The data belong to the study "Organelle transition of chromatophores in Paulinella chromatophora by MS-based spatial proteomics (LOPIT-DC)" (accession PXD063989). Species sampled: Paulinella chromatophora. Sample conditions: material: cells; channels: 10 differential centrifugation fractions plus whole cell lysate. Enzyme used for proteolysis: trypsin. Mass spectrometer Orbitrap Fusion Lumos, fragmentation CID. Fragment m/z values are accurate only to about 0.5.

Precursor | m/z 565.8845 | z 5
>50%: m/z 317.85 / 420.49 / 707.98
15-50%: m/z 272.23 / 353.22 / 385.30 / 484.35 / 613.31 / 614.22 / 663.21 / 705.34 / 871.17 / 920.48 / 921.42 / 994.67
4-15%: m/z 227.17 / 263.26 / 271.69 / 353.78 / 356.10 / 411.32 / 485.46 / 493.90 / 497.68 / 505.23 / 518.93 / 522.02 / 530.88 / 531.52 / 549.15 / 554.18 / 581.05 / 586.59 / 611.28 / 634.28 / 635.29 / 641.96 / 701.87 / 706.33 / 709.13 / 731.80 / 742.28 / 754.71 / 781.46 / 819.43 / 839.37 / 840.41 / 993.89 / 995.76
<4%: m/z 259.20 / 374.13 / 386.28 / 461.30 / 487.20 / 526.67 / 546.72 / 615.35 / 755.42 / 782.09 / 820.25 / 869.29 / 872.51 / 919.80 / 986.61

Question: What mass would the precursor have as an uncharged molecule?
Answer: 2824.386 Da, found by subtracting 1.00728 from the m/z and multiplying the difference by 5.

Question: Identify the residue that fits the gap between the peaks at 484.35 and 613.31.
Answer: The match is glutamate (E): gap 128.96, residue mass 129.04.

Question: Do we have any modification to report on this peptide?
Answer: Yes; a TMT 6/10/11-plex tag on the N-terminus and oxidation on M3.

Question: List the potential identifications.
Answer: [+229.1629]-AWM[+15.9949]APADQPHENFVFPEEVLPR (secure, 98%)

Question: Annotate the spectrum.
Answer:
272.23 y2
385.30 y3
484.35 y4
613.31 y5
742.28 y6
839.37 y7
420.49 y7^2+
986.61 y8
493.90 y8^2+
707.98 y18^3+
487.20 b2
634.28 b3
317.85 b3^2+
705.34 b4
353.22 b4^2+
871.17 b13^2+
920.48 b14^2+
993.89 b15^2+
386.28 y3 M+1
485.46 y4 M+1
635.29 b3 M+1
706.33 b4 M+1
840.41 y7 M+1

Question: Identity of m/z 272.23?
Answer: What appears at m/z 272.23 is y2, namely the last 2 residues (PR), charge 1+.

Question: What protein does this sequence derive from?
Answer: Photosystem II D2 protein (psbD1, B1X3H4), residues 327 to 348; the same sequence is also encoded elsewhere (other genes: 1).

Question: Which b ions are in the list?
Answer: b2, b3, b4, b13, b14 and b15.